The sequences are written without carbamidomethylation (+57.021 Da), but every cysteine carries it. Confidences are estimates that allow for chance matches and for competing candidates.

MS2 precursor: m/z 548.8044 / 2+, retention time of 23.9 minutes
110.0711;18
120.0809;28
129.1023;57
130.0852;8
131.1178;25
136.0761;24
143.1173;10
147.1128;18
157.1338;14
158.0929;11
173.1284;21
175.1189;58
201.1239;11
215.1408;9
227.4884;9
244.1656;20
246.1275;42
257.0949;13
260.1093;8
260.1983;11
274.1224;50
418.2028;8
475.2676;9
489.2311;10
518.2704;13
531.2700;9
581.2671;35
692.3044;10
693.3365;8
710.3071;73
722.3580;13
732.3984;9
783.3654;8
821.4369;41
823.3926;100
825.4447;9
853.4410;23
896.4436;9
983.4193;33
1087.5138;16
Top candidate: FKVEVVEPK + a sodium ion in place of a proton (+21.982 Da) (site open) [0.90]
Protein match: Alpha-2-macroglobulin like 1 (A2ML1, F1MB32)
Location: 221-229
Taxon: Bos taurus
Measured neutral mass: 1095.594 Da
Assignments:
* 129.1023 = y1-H2O+
* 821.4369 = y7+
* 120.0809 = imm F
* 853.4410 = b7+
* 244.1656 = y2+
* 147.1128 = y1+
* 722.3580 = y6+
* 825.4447 = a7+
* 475.2676 = y8++
* 130.0852 = y1-NH3+

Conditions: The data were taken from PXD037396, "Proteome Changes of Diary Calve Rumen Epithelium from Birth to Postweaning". The sample analysed here came from Bos taurus. Enzyme: trypsin. Spectra from Q Exactive HF, fragmentation method HCD.